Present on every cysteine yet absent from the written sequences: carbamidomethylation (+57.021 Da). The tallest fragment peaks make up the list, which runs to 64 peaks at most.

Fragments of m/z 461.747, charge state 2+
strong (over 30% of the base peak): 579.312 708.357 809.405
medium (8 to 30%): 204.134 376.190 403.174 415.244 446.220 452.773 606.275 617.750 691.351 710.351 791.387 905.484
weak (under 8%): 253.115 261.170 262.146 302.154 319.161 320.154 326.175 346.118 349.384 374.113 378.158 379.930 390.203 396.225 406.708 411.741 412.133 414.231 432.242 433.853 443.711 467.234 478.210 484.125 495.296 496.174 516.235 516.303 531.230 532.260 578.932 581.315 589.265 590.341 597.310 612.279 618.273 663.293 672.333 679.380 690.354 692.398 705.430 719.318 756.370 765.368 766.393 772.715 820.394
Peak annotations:
* 204.134 = y2
* 319.161 = y3
* 432.242 = y4
* 579.312 = y5
* 708.357 = y6
* 809.405 = y7
* 414.231 = y4-H2O
* 690.354 = y6-H2O
* 791.387 = y7-H2O
* 326.175 = b3-H2O
* 390.203 = internal EFL
Candidate peptides: {"ITEFLDGK": "99%"}
Calculated mass: 921.4807 Da; Bond coverage: 6 of 7; Measured neutral mass: 921.479 Da

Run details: Sampled organism(s): Flavobacterium johnsoniae. Experimental condition: medium: CYE medium. The digesting enzyme was trypsin. Instrument of acquisition: timsTOF Pro.